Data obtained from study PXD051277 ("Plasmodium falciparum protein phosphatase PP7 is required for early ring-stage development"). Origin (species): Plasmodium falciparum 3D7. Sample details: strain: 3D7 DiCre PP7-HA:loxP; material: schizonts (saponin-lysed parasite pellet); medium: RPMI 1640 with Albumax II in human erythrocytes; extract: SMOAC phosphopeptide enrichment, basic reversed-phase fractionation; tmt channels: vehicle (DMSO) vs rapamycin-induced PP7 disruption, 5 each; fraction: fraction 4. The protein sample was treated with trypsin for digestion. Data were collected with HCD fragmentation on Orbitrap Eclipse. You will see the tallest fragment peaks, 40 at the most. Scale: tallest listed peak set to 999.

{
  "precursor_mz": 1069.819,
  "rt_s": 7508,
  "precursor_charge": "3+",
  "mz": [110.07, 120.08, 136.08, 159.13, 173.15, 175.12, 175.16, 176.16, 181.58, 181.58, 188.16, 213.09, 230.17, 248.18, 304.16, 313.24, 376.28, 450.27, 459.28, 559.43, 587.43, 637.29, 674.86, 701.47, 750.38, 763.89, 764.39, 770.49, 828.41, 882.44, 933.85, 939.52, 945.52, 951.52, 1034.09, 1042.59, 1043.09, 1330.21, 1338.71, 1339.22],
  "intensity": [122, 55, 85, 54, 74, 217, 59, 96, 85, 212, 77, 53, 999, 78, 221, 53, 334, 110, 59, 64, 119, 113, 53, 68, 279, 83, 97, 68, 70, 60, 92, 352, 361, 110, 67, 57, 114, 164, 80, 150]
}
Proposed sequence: [TMT6plex]-K[TMT6plex]NS[Phospho]EIVS[Phospho]FAS[Phospho]GK[TMT6plex]S[Phospho]DIGFEER
How sure: 0.85
Also possible: anything else (confidence 0.15)
Mods: a TMT 6/10/11-plex tag on the N-terminus, a TMT 6/10/11-plex tag on K1, phosphorylation on S3, phosphorylation on S7, phosphorylation on S10, a TMT 6/10/11-plex tag on K12 and phosphorylation on S13 | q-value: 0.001 | Protein's organism: Plasmodium falciparum | Neutral mass: 3206.435 Da | Order not shown by the fragments: S3-D14, G16-E18
Fragment matches: 175.12 is y1, 304.16 is y2, 637.29 is y5, 750.38 is y6, 587.43 is b1, 701.47 is b2, 674.86 is y10-H3PO4 2+, 770.49 is b3-H3PO4, 450.27 is b4-H3PO4 2+, 559.43 is a1, 120.08 is imm. F, 230.17 is cleaved tag